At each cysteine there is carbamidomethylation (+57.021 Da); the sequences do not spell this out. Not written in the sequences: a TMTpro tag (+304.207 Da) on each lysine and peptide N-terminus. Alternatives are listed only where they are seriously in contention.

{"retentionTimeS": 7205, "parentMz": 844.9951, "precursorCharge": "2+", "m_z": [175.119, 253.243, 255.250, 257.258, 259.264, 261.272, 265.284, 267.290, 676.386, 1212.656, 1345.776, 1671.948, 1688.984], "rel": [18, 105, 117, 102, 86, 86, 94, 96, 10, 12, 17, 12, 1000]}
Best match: EIEQVILVGGATR
How sure: 0.60
Observed mass: 1687.976 Da
Peaks accounted for:
175.119	y1
676.386	b3
1688.984	prec

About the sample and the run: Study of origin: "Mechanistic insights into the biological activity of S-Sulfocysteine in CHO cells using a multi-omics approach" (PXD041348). Organism(s): Cricetulus griseus. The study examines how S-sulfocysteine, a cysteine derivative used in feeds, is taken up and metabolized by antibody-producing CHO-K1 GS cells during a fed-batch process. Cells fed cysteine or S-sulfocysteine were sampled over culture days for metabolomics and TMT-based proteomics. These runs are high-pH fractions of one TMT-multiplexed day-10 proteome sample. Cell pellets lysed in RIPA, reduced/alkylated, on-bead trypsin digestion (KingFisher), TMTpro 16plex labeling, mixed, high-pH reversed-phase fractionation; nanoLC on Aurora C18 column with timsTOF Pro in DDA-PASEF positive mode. Digestion protease: trypsin. Which instrument? timsTOF Pro.